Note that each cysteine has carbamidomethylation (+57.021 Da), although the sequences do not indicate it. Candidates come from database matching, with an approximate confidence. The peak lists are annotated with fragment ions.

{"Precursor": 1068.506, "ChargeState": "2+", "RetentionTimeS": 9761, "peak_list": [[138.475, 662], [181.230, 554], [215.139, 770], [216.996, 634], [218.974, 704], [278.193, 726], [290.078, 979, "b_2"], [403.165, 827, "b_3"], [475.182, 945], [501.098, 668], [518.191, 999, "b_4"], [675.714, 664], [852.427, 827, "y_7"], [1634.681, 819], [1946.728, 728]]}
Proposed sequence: (carb)-MDIDVPDVEVQGPDWHLK - 0.40

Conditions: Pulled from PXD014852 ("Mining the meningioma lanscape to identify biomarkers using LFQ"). The sample originates from Homo sapiens. Snap-frozen tissue washed in PBS, lysed in 8 M urea with sonication, trypsin digested, C18 cleanup; 1 µg peptides on nano-LC Q Exactive, 240 min gradient, label-free DDA. Protein cleavage by trypsin. Instrument = Q Exactive; fragmentation = HCD.